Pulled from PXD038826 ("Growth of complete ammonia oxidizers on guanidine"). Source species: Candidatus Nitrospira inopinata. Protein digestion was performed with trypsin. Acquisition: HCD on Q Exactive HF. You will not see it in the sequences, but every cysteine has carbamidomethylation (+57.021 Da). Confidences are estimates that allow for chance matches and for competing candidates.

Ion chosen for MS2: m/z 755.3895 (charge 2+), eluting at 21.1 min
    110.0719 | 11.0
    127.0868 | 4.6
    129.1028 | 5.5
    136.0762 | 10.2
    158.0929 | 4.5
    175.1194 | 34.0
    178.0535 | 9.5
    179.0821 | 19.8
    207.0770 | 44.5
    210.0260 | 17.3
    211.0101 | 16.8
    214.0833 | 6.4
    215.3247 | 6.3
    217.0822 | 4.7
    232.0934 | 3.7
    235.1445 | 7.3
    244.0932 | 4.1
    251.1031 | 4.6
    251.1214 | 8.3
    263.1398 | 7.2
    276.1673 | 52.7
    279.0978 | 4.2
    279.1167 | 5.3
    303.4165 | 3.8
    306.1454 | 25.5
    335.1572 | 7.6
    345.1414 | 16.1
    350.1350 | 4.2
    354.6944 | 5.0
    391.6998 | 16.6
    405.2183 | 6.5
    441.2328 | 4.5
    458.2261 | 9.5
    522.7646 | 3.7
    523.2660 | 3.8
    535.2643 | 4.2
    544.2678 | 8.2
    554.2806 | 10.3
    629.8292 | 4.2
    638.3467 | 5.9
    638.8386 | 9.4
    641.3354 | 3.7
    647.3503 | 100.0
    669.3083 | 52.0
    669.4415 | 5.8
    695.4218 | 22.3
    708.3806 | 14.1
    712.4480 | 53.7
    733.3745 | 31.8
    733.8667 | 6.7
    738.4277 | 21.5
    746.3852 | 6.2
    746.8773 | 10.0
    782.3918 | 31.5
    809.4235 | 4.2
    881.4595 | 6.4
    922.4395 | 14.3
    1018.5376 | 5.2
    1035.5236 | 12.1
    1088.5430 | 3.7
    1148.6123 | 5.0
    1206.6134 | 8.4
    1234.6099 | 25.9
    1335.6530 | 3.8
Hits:
1) TDQLINRYTETR (prob. 99%)
Modified residues: none
Theoretical neutral mass: 1508.7583 Da
Error: +4.1 ppm
Explained intensity: 40%
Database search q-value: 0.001
Protein match: Putative ABC-type transport system, ATPase and permease component (NITINOP_0489, A0A0S4KQ57)
Residues: 229-240
Measured neutral mass: 1508.764 Da
Residues the ladder does not order: T1-D2, I5-E10
Fragment matches: 136.0762: imm(Y) | 158.0929: y1-NH3 | 175.1194: y1 | 217.0822: b2 | 244.0932: int(DQ) | 276.1673: y2 | 345.1414: b3 | 458.2261: b4 | 535.2643: int(NRYT) | 554.2806: b5-NH3 | 638.3467: y10-H2O 2+ | 638.8386: y10-NH3 2+ | 647.3503: y10 2+ | 746.3852: parent-H2O 2+ | 746.8773: parent-NH3 2+ | 922.4395: y7-NH3 | 1035.5236: y8-NH3 | 1088.5430: b9-NH3 | 1148.6123: y9-NH3 | 1206.6134: a10 | 1234.6099: b10 | 1335.6530: b11